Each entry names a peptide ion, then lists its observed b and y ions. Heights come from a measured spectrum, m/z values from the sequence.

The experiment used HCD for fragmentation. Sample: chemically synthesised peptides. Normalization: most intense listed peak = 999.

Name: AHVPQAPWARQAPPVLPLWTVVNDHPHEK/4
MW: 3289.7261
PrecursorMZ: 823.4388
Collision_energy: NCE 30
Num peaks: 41
147.11 37 y1
209.10 960 b2
276.16 26 y2
308.17 999 b3
324.17 20 y5²⁺
413.21 43 y3
438.57 19 b12³⁺
438.70 13 y7²⁺
470.92 27 b13³⁺
488.24 44 y8²⁺
492.25 9 y12³⁺
510.27 198 y4
537.77 30 y9²⁺
588.29 20 y10²⁺
604.32 34 b6
647.33 91 y5
657.35 86 b12²⁺
660.02 13 y17³⁺
681.33 71 y11²⁺
701.37 15 b7
705.87 26 b13²⁺
762.35 44 y6
778.42 12 y20³⁺
786.40 204 y13²⁺
803.93 146 b15²⁺
842.94 35 y14²⁺
860.48 208 b16²⁺
876.40 115 y7
896.48 17 y23³⁺
965.54 85 b18²⁺
975.46 159 y8
989.53 77 y17²⁺
995.19 199 y26³⁺
1028.22 28 y27³⁺
1074.53 84 y9
1175.58 130 y10
1313.69 29 b12
1344.21 16 y23²⁺
1361.66 81 y11
1474.74 16 y12
1571.80 102 y13

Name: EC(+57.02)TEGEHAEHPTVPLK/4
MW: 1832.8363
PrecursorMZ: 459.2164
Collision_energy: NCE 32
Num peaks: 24
147.11 507 y1
179.13 16 y3²⁺
260.20 75 y2
290.08 65 b2
327.71 999 y6²⁺
357.25 809 y3
376.88 108 y10³⁺
396.24 63 y7²⁺
438.90 308 y12³⁺
456.32 169 y4
481.91 110 y13³⁺
496.28 130 y9²⁺
515.59 301 y14³⁺
557.37 169 y5
564.81 230 y10²⁺
629.33 21 y11²⁺
654.42 426 y6
657.84 389 y12²⁺
689.77 18 b12²⁺
722.36 91 y13²⁺
791.48 51 y7
920.52 33 y8
991.56 46 y9
1043.37 41 b9

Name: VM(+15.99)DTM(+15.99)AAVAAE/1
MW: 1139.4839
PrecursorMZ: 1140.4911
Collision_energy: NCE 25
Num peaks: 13
247.11 27 b2
362.14 47 b3
463.19 90 b4
531.28 38 y6
610.22 178 b5
678.31 47 y7
681.26 340 b6
752.30 999 b7
779.36 19 y8
851.36 845 b8
894.39 159 y9
922.40 474 b9
993.44 265 b10

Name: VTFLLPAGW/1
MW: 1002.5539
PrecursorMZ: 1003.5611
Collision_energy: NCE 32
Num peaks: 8
205.10 120 y1
262.12 281 y2
333.16 115 y3
348.19 212 b3
430.21 999 y4
461.28 233 b4
543.29 132 y5
799.47 71 b8

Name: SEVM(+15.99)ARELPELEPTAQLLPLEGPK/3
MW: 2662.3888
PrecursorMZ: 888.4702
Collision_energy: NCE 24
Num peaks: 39
147.11 5 y1
217.08 26 b2
244.17 7 y2
301.19 51 y3
316.15 15 b3
320.69 6 y6²⁺
430.23 15 y4
463.19 16 b4
466.73 24 b8²⁺
497.80 11 y9²⁺
515.26 32 b9²⁺
533.32 7 y10²⁺
579.78 167 b10²⁺
632.37 999 y12²⁺
636.32 132 b11²⁺
640.37 410 y6
690.32 10 b6
696.89 31 y13²⁺
700.84 202 b12²⁺
749.37 15 b13²⁺
753.45 330 y7
799.89 30 b14²⁺
819.37 19 b7
835.41 36 b15²⁺
866.53 221 y8
899.44 67 b16²⁺
932.45 306 b8
955.98 104 b17²⁺
994.59 163 y9
1012.52 31 b18²⁺
1065.63 93 y10
1158.55 95 b10
1166.68 49 y11
1263.73 351 y12
1271.63 91 b11
1392.77 38 y13
1400.67 434 b12
1598.77 7 b14
1669.81 10 b15

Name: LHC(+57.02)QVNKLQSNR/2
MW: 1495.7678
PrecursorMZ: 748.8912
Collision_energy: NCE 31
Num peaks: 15
175.12 94 y1
251.15 888 b2
376.19 107 y3
411.18 284 b3
504.25 179 y4
539.24 126 b4
617.34 237 y5
623.82 672 y10²⁺
638.31 92 b5
692.35 999 y11²⁺
859.47 350 y7
958.54 270 y8
1086.60 389 y9
1121.59 115 b9
1246.63 975 y10

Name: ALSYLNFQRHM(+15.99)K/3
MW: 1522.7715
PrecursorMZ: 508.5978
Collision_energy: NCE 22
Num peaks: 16
147.11 1 y1
185.13 135 b2
272.16 17 b3
294.15 3 y2
431.21 1 y3
431.72 2 y6²⁺
435.22 2 b4
488.74 16 y7²⁺
545.28 47 y8²⁺
548.31 1 b5
587.31 2 y4
626.82 83 y9²⁺
670.33 999 y10²⁺
689.34 2 b11²⁺
715.37 1 y5
726.87 33 y11²⁺

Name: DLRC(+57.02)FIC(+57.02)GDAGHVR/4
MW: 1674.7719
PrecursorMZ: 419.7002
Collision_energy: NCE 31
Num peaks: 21
175.12 441 y1
206.13 153 y3²⁺
229.12 95 b2
234.64 172 y4²⁺
270.16 297 y5²⁺
274.19 290 y2
291.13 48 y8³⁺
327.67 160 y6²⁺
346.66 41 b5²⁺
356.18 318 y7²⁺
385.22 167 b3
411.25 291 y3
436.20 999 y8²⁺
468.27 670 y4
539.30 776 y5
545.25 427 b4
654.33 446 y6
692.32 947 b5
711.35 607 y7
805.40 145 b6
871.38 190 y8

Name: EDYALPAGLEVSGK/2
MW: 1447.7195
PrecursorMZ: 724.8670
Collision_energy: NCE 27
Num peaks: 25
147.11 4 y1
204.13 12 y2
245.08 109 b2
291.17 37 y3
390.23 36 y4
408.14 203 b3
429.24 78 y9²⁺
479.18 329 b4
485.78 36 y10²⁺
519.28 28 y5
521.30 1 y11²⁺
592.26 143 b5
602.83 5 y12²⁺
632.36 8 y6
689.38 42 y7
760.42 24 y8
817.37 2 b8
857.47 999 y9
930.46 1 b9
970.56 103 y10
1041.59 52 y11
1059.50 1 b10
1158.57 1 b11
1204.66 13 y12
1319.68 1 y13

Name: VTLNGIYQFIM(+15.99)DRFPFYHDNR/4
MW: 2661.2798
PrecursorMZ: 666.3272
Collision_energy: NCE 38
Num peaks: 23
175.12 119 y1
201.12 340 b2
271.13 49 y4²⁺
289.16 999 y2
352.66 29 y5²⁺
404.19 132 y3
428.25 21 b4
474.72 27 y7²⁺
485.27 17 b5
541.25 124 y4
626.30 300 y9²⁺
683.82 78 y10²⁺
704.31 83 y5
757.34 117 y11²⁺
813.88 159 y12²⁺
851.38 37 y6
887.41 328 y13²⁺
948.43 141 y7
951.44 152 y14²⁺
1032.97 205 y15²⁺
1089.51 25 y16²⁺
1095.50 44 y8
1118.03 23 y17²⁺

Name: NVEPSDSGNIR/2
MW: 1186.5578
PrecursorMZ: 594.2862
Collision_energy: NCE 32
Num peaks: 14
175.12 52 y1
214.12 433 b2
288.20 17 y2
343.16 205 b3
374.68 13 y7²⁺
423.21 193 y8²⁺
459.27 42 y4
487.73 10 y9²⁺
527.25 12 b5
546.30 162 y5
661.33 52 y6
748.36 88 y7
845.41 999 y8
974.45 305 y9

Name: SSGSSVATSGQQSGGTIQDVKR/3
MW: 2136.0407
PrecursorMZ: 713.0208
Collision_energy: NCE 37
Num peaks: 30
175.07 365 b2
175.12 518 y1
232.09 196 b3
303.21 221 y2
319.12 88 b4
379.73 31 y6²⁺
402.28 453 y3
406.16 39 b5
487.27 62 y9²⁺
517.31 290 y4
530.79 67 y10²⁺
576.26 49 b7
594.82 74 y11²⁺
645.37 500 y5
687.36 94 y13²⁺
730.88 168 y14²⁺
758.45 238 y6
781.40 211 y15²⁺
816.92 253 y16²⁺
859.50 134 y7
866.45 76 y17²⁺
909.97 38 y18²⁺
916.52 284 y8
973.54 758 y9
1060.57 999 y10
1188.63 405 y11
1316.69 77 y12
1373.71 160 y13
1460.75 170 y14
1561.79 47 y15